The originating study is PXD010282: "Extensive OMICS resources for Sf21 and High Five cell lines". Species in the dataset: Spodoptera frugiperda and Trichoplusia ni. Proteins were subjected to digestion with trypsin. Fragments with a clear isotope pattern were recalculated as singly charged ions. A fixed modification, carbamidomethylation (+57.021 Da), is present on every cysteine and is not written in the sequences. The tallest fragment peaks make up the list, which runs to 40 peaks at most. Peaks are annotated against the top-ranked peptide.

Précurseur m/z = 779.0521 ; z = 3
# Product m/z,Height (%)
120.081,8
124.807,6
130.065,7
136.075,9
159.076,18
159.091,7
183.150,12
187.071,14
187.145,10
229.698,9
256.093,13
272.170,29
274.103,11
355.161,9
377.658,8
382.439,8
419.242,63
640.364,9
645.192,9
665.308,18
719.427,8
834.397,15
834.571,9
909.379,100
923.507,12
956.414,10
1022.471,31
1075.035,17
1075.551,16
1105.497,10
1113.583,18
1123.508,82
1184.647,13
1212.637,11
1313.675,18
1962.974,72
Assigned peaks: [(272.170, "y2"), (419.242, "y3"), (665.308, "y5"), (909.379, "y7"), (1022.471, "y8"), (1123.508, "y9"), (1962.974, "y16"), (1075.035, "y18^2"), (187.071, "b2"), (274.103, "b3"), (1113.583, "b10"), (1212.637, "b11"), (1313.675, "b12"), (1105.497, "y9-H2O"), (256.093, "b3-H2O"), (355.161, "b4-H2O"), (159.076, "a2"), (1184.647, "a11"), (120.081, "immonium F"), (159.091, "immonium W")]
Peptide: DASVTVRPTWVTIEDMDFPR 0.99
Mass error: +1.3 ppm
Cleavages seen: 10 of 19
Stretches of unproven order: D1-A2, T5-W10, E14-D15, M16-D17, P19-R20